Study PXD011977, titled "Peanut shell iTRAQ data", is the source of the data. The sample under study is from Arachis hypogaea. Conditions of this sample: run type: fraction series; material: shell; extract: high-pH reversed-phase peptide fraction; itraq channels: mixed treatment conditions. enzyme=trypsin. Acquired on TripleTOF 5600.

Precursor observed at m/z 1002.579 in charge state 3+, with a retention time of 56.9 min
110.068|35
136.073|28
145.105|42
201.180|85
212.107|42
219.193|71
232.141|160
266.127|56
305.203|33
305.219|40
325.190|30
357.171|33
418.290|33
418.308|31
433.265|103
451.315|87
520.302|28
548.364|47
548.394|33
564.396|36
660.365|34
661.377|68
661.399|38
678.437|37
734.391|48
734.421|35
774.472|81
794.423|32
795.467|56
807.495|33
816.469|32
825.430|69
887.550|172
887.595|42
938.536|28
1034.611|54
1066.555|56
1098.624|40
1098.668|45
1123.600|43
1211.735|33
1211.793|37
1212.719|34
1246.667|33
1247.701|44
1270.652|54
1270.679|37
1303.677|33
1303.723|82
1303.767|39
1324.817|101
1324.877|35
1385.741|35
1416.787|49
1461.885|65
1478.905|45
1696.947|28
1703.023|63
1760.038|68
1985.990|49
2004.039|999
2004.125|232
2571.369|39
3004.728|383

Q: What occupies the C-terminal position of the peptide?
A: It is lysine (K).

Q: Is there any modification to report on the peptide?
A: Yes, it has an iTRAQ 8-plex tag on the N-terminus and an iTRAQ 8-plex tag on K21.

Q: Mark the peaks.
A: y1 451.315; y2 564.396; y3 678.437; y4 807.495; y6 1034.611; y9 1303.723; y10 1416.787; b1 418.290; b3 661.377; b4 774.472; b5 887.550; b7 1098.668; b8 1211.735; b9 1324.817; b10 1461.885; b11++ 795.467; b12 1703.023; b13 1760.038; y15-H2O 2004.125; y20-NH3 2571.369

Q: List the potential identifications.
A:
  (+304.21)-LQDILPNIIHQLGPDNLENLK(+304.21) (0.99)

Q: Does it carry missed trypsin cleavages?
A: Count: 0.

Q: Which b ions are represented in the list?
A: b1, b3, b4, b5, b7, b8, b9, b10, b11, b12 and b13.

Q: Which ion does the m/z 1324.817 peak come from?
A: Identity of m/z 1324.817: b9 - the first 9 residues (LQDILPNII), charge 1+.